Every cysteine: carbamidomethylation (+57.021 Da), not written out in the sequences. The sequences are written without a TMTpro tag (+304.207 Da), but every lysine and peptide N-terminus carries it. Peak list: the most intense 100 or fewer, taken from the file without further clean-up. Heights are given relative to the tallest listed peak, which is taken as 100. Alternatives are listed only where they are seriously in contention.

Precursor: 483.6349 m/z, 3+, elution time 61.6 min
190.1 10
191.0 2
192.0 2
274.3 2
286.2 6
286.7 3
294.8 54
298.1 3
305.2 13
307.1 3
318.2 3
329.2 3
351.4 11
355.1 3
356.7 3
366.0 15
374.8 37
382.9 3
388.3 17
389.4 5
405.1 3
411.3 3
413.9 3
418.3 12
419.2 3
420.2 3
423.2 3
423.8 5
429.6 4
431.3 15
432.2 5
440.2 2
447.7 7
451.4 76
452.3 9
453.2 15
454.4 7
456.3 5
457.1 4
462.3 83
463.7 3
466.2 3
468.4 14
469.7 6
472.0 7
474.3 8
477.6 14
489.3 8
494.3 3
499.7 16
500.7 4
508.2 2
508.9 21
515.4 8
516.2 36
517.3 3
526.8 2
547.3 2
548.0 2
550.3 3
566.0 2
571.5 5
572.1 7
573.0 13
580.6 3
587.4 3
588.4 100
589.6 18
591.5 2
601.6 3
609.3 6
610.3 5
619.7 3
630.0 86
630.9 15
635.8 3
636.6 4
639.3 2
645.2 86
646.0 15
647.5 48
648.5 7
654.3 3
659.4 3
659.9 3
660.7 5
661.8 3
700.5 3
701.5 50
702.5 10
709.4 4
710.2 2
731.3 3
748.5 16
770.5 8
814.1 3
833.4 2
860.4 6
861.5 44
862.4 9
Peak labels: 294.8: y2(2+) or b3(2+), 351.4: b4(2+), 374.8: y3(2+), 418.3: b1, 419.2: b1 13C, 431.3: y4(2+) or b5(2+), 451.4: y1, 452.3: y1 13C, 477.6: parent-H2O(3+), 489.3: b2, 516.2: y6(2+), 588.4: y2 or b3, 701.5: b4, 702.5: b4 13C, 748.5: y3, 861.5: y4 or b5
Possible identities:
#1 IAVLCHK 99%
Theoretical neutral mass: 1447.8830 Da
Error: -0.1 ppm
Backbone bonds with an ion: 4 of 6
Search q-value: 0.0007
Neutral mass: 1447.883 Da
Cleavage: one end was not made by the enzyme
Order taken from the database: V3-L4, C5-H6

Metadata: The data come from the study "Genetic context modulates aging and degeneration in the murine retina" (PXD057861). Source species: Mus musculus. Sample conditions: material: retina; mixed conditions: nine mouse strains at 4, 12 and 18 months, both sexes, plus pooled carrier channel. Enzymatic digestion was performed using trypsin. These are CID spectra acquired on Orbitrap Eclipse. Fragment tolerance: 0.5 m/z.